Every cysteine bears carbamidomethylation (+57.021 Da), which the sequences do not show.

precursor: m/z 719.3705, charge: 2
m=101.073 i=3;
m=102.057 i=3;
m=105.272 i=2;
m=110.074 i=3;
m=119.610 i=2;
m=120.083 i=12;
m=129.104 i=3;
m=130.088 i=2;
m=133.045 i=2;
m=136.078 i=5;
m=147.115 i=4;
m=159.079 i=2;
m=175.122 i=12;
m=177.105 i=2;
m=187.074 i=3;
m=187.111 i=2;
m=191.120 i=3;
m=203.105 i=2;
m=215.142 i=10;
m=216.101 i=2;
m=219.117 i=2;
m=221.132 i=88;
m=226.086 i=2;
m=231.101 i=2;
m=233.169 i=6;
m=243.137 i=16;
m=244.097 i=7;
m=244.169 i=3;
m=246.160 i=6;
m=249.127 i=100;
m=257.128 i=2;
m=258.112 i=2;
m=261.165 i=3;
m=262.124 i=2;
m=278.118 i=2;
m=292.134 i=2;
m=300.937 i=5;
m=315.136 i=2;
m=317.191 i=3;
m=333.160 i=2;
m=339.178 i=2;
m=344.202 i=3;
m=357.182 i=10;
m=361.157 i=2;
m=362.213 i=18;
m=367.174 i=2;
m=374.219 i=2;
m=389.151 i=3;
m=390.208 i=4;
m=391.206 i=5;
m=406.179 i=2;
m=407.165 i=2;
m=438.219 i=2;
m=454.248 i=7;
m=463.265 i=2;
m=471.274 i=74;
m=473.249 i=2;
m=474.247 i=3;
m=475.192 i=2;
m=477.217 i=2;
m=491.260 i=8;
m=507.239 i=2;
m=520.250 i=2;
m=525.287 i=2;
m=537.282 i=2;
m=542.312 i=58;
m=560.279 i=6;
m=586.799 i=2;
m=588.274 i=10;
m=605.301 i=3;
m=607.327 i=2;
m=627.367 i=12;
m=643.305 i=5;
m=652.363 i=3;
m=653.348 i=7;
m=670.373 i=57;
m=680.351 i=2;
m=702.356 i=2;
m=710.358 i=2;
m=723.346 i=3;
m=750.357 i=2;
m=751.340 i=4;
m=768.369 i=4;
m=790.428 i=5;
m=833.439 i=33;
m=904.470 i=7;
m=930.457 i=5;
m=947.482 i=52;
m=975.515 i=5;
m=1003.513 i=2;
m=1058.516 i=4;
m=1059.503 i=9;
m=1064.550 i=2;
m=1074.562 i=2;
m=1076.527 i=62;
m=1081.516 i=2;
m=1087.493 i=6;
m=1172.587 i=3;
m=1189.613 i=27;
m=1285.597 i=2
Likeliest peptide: TFIENYQAPQAR
Conf.: confident
Alternative assignments: none
Calculated mass: 1436.7048 Da; Matched intensity: 84%; Backbone bonds with an ion: 10 of 11; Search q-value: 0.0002; Neutral mass: 1436.726 Da
Peak labels:
* 175.12 = y1
* 246.16 = y2
* 374.22 = y3
* 471.27 = y4
* 542.31 = y5
* 670.37 = y6
* 833.44 = y7
* 947.48 = y8
* 474.25 = y8 2+
* 1076.53 = y9
* 1189.61 = y10
* 249.13 = b2
* 362.21 = b3
* 491.26 = b4
* 605.30 = b5
* 768.37 = b6
* 454.25 = y4-NH3
* 525.29 = y5-NH3
* 653.35 = y6-NH3
* 930.46 = y8-NH3
* 1058.52 = y9-H2O
* 1059.50 = y9-NH3
* 1172.59 = y10-NH3
* 586.80 = y10-NH3 2+
* 344.20 = b3-H2O
* 473.25 = b4-H2O
* 588.27 = b5-NH3
* 750.36 = b6-H2O
* 751.34 = b6-NH3
* 221.13 = a2
* 463.27 = a4
* 710.36 = prec-H2O 2+
* 215.14 = internal IE-CO
* 216.10 = internal EN-CO
* 226.09 = internal EN-H2O
* 233.17 = internal FI-CO
* 243.14 = internal IE
* 244.10 = internal EN
* 261.17 = internal FI
* 278.12 = internal NY
* 292.13 = internal YQ
* 357.18 = internal IEN
* 389.15 = internal ENY-H2O
* 390.21 = internal FIE
* 406.18 = internal NYQ
* 407.17 = internal ENY
* 477.22 = internal NYQA
* 520.25 = internal IENY
* 101.07 = imm(Q)
* 102.06 = imm(E)
* 120.08 = imm(F)
* 136.08 = imm(Y)
Probably mixed in: AFNEANYPNLQR (2+), giving b2 219.12, b3 333.16, y5 627.37, y6 790.43, y7 904.47, y8 975.52

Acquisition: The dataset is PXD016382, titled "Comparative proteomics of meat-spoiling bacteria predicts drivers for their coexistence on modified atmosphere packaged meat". The sample: material: bacterial cells; medium: meat simulation medium; time: exponential growth phase. Cleavage enzyme: trypsin. The fragmentation method was HCD, and the measurements were made on Q Exactive HF-X.